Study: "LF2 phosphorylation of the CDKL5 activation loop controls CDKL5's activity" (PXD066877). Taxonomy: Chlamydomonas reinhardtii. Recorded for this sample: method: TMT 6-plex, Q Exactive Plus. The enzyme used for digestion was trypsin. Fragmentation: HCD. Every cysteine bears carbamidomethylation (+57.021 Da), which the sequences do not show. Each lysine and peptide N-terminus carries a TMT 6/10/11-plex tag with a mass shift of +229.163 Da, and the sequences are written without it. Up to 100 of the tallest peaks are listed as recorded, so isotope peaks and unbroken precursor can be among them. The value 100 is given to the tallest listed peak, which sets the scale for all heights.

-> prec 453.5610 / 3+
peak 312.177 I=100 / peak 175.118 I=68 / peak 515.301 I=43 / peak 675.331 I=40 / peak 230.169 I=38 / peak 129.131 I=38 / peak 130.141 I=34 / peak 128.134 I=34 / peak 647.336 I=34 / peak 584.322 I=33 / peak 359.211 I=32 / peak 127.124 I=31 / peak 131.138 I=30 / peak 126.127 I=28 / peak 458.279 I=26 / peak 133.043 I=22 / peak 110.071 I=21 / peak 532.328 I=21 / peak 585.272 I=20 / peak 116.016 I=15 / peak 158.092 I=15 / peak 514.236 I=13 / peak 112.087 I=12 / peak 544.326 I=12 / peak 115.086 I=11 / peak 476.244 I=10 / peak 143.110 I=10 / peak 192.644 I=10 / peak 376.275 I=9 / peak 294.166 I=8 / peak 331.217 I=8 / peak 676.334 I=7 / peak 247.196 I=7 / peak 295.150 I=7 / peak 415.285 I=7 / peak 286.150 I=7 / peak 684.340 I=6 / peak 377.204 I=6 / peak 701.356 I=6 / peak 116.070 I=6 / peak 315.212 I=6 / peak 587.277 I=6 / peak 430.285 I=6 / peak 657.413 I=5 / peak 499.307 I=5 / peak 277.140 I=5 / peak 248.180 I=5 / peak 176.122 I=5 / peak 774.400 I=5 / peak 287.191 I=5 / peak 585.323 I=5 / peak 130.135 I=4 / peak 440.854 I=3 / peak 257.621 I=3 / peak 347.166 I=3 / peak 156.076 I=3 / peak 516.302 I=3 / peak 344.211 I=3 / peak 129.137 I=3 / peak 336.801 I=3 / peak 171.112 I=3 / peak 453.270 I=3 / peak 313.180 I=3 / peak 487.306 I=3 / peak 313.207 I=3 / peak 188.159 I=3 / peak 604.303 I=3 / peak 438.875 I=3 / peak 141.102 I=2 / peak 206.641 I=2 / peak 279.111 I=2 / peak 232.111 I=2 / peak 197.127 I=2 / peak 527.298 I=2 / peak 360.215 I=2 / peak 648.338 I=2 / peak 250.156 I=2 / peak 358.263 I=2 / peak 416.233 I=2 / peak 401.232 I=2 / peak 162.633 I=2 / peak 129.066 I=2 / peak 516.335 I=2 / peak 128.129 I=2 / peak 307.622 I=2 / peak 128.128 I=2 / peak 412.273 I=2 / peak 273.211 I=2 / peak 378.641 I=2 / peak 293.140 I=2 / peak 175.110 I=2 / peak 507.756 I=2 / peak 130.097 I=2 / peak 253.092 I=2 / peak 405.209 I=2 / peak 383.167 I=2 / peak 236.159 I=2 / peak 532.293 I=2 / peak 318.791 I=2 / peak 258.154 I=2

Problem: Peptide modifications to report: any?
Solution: The answer is no.

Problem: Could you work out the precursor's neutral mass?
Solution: 1357.661 Da, the result of (m/z minus 1.00728) times 3.

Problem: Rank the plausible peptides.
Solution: EVGCVASDHR [high]

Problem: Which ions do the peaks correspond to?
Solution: 110.07: H immonium, 112.09: R-NH3 immonium, 126.13: reporter ion, 127.12: reporter ion, 128.13: reporter ion, 128.13: reporter ion, 128.13: reporter ion, 129.13: reporter ion, 129.14: reporter ion, 130.14: reporter ion, 130.14: reporter ion, 131.14: reporter ion, 133.04: C(cam) immonium, 158.09: y1-NH3, 171.11: int. VA, 175.12: y1, 176.12: y1 iso1, 230.17: whole tag, 253.09: int. DH, 257.62: y4^2+, 293.14: y5^2+, 294.17: y2-H2O, 295.15: y2-NH3, 312.18: y2, 313.18: y2 iso1, 331.22: a1, 359.21: b1, 360.22: b1 iso1, 430.29: a2, 458.28: b2, 487.31: a3, 514.24: y4, 515.30: b3, 516.30: b3 iso1, 585.27: y5, 647.34: a4, 648.34: a4 iso1, 675.33: b4, 676.33: b4 iso1, 684.34: y6, 774.40: b5

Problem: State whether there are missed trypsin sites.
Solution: None.